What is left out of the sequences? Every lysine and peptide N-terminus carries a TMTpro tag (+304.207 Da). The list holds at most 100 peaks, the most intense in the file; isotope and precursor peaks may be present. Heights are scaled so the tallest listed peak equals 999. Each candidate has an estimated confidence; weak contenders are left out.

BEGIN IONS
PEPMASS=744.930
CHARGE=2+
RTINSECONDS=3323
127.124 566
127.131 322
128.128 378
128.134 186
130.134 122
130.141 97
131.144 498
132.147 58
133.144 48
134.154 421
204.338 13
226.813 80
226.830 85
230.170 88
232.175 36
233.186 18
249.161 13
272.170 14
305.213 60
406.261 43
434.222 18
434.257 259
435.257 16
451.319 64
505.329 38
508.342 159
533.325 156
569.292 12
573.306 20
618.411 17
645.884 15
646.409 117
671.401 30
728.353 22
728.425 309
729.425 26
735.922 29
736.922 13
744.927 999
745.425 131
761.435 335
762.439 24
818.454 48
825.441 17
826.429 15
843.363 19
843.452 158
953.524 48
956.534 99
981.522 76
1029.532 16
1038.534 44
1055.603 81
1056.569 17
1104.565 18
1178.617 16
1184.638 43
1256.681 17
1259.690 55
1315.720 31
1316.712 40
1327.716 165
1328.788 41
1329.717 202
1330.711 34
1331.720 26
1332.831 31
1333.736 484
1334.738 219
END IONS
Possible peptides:
1. EVIDGYGK (very strong)
Modified residues: only the fixed ones
Formula: C55[13C]14H111N11[15N]4O20
Monoisotopic mass: 1487.8481 Da
Bonds covered: 7 of 7
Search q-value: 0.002
Order taken from the database: none
Identified fragments:
451.319,y1
508.342,y2
671.401,y3
728.425,y4
843.452,y5
956.534,y6
1055.603,y7
434.257,b1
533.325,b2
646.409,b3
761.435,b4
818.454,b5
981.522,b6
1038.534,b7
825.441,y5-H2O
826.429,y5-NH3
406.261,a1
505.329,a2
618.411,a3
953.524,a6
735.922,prec-H2O++
744.927,prec++
305.213,cleaved tag
127.124,tag reporter
127.131,tag reporter
128.128,tag reporter
128.134,tag reporter
130.134,tag reporter
130.141,tag reporter
131.144,tag reporter
132.147,tag reporter
133.144,tag reporter
134.154,tag reporter
435.257,b1 isotope
729.425,y4 isotope
745.425,prec++ isotope
762.439,b4 isotope

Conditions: The protein sample was treated with trypsin for digestion. The measurements were made on Orbitrap Fusion Lumos.